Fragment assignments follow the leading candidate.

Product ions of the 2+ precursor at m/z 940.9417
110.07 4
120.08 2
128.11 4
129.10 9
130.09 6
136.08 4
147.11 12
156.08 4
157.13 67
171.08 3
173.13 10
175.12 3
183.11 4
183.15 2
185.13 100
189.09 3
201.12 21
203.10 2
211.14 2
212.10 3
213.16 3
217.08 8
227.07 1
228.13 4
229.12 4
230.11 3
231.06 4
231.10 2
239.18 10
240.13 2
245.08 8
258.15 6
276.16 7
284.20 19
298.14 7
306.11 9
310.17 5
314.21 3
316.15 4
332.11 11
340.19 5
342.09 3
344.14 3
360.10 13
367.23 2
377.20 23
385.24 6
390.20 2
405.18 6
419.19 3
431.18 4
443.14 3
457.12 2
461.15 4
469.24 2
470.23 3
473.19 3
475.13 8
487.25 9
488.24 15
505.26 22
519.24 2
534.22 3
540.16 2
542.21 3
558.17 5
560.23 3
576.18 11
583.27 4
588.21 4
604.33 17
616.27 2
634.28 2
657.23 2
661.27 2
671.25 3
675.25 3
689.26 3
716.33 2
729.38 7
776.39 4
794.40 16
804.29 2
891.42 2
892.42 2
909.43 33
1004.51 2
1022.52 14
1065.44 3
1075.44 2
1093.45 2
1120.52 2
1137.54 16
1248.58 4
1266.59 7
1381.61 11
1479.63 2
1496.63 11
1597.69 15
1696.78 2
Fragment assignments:
| m/z | ion |
|---|---|
| 129.10 | y1-H2O |
| 130.09 | y1-NH3 |
| 147.11 | y1 |
| 157.13 | a2 |
| 173.13 | int(VT-CO) |
| 183.11 | int(VT-H2O) |
| 185.13 | b2 |
| 189.09 | int(TD-CO) |
| 201.12 | int(VT) |
| 203.10 | int(TE-CO) |
| 212.10 | int(QT-H2O) |
| 213.16 | int(LV) |
| 217.08 | int(TD) |
| 227.07 | int(DE-H2O) |
| 228.13 | int(VQ) |
| 229.12 | int(DI) |
| 230.11 | int(QT) |
| 231.06 | int(DD) |
| 231.10 | int(TE) |
| 245.08 | int(DE) |
| 258.15 | y2-H2O |
| 276.16 | y2 |
| 284.20 | b3 |
| 298.14 | int(VTD-H2O) |
| 306.11 | int(DW[Trp->Kynurenin]) |
| 314.21 | int(LVT) |
| 316.15 | int(VTD) |
| 332.11 | int(TDD) |
| 342.09 | int(DDE-H2O) |
| 344.14 | int(DID) |
| 360.10 | int(DDE) |
| 367.23 | b4-H2O |
| 377.20 | y3 |
| 385.24 | b4 |
| 405.18 | int(DW[Trp->Kynurenin]V) |
| 419.19 | int(IDW[Trp->Kynurenin]) |
| 431.18 | int(VTDD) |
| 461.15 | int(TDDE) |
| 473.19 | int(DEDI) |
| 475.13 | int(DDED) |
| 487.25 | y4-H2O |
| 488.24 | y4-NH3 |
| 505.26 | y4 |
| 534.22 | int(DIDW[Trp->Kynurenin]) |
| 604.33 | y5 |
| 776.39 | y6-H2O |
| 794.40 | y6 |
| 891.42 | y7-H2O |
| 909.43 | y7 |
| 1004.51 | y8-H2O |
| 1022.52 | y8 |
| 1120.52 | y9-NH3 |
| 1137.54 | y9 |
| 1248.58 | y10-H2O |
| 1266.59 | y10 |
| 1381.61 | y11 |
| 1496.63 | y12 |
| 1597.69 | y13 |
Peptide: ALVTDDEDIDW[Trp->Kynurenin]VQTEK (highly likely)
Mods: oxidation to kynurenine on W11
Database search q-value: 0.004
Observed mass: 1879.869 Da
Residues the ladder does not order: A1-L2

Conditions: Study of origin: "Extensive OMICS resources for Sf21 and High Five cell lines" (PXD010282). The study covers Spodoptera frugiperda and Trichoplusia ni. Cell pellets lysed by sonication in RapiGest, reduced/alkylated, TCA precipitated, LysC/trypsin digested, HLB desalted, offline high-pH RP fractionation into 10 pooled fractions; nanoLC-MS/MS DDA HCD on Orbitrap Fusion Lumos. Experimental condition: strain: Sf21; material: cells; extract: tryptic peptides, high pH reversed-phase prefractionated; method: MaxQuant Andromeda peak list, HCD FTMS. Enzyme: trypsin. The software merged each recognised isotope cluster into one peak at charge 1.